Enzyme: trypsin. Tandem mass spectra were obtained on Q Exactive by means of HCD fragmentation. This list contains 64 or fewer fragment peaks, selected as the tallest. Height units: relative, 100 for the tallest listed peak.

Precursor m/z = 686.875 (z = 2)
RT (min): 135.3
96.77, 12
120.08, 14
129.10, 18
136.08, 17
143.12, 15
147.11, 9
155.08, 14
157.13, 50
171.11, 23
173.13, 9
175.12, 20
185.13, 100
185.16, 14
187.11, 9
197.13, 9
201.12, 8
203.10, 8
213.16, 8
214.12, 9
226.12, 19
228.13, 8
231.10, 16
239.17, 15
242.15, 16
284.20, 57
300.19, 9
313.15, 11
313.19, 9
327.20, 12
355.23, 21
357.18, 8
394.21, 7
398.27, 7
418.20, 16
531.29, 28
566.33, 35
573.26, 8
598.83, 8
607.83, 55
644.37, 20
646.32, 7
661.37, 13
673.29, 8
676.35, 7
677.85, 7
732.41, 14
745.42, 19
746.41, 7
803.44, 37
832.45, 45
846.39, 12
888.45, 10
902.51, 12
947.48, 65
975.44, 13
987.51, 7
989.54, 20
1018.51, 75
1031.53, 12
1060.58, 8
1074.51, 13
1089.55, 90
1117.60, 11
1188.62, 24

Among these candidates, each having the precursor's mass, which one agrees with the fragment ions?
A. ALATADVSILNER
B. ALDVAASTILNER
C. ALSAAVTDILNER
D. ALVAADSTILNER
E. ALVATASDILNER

ALVAADSTILNER, option D. How many b and y ions does each candidate match? 7 for A, 8 for B, 6 for C, 13 for D and 10 for E.

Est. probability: 0.99
Fragment ions:
int(VA-CO): 143.12
a2: 157.13
int(VA): 171.11
y1: 175.12
b2: 185.13
int(LV-CO): 185.16
int(LV): 213.16
int(LN): 228.13
int(VAA): 242.15
b3: 284.20
b4: 355.23
int(LNE): 357.18
y3: 418.20
y4: 531.29
y5: 644.37
y6: 745.42
y7: 832.45
y8: 947.48
y9: 1018.51
y10: 1089.55
y11: 1188.62